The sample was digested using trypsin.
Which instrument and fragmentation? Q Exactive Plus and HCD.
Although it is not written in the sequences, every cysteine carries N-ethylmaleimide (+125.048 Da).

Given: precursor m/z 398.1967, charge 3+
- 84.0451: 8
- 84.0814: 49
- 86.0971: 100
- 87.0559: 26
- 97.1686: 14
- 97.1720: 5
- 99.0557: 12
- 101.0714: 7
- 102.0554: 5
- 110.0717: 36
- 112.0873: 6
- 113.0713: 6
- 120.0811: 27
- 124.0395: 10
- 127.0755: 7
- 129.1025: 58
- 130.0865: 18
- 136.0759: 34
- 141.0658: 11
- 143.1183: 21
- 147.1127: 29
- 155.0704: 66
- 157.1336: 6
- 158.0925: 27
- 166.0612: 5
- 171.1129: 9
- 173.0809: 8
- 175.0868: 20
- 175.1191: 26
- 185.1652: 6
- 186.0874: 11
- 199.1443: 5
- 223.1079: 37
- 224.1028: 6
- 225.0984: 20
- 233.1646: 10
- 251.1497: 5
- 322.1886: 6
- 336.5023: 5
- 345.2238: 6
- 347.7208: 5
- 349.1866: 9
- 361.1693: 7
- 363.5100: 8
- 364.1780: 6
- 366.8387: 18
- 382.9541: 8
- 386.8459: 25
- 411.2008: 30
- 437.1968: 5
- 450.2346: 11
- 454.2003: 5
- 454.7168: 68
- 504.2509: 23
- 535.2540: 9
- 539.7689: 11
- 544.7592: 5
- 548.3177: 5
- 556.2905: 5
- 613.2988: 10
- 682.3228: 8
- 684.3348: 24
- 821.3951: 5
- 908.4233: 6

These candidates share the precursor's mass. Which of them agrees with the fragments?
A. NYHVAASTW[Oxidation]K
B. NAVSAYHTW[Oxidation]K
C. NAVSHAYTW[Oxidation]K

C. Looking at matched b and y ions, we get 4 for A, 10 for B and 12 for C.

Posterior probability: 90%
Fragment matches: 147.1127 = y1, 349.1866 = y2, 450.2346 = y3, 613.2988 = y4, 684.3348 = y5, 821.3951 = y6, 411.2008 = y6^2+, 908.4233 = y7, 454.7168 = y7^2+, 504.2509 = y8^2+, 336.5023 = y8^3+, 539.7689 = y9^2+, 186.0874 = b2, 129.1025 = y1-H2O, 130.0865 = y1-NH3, 87.0559 = a1, 158.0925 = a2, 84.0814 = immonium K-NH3, 110.0717 = immonium H, 136.0759 = immonium Y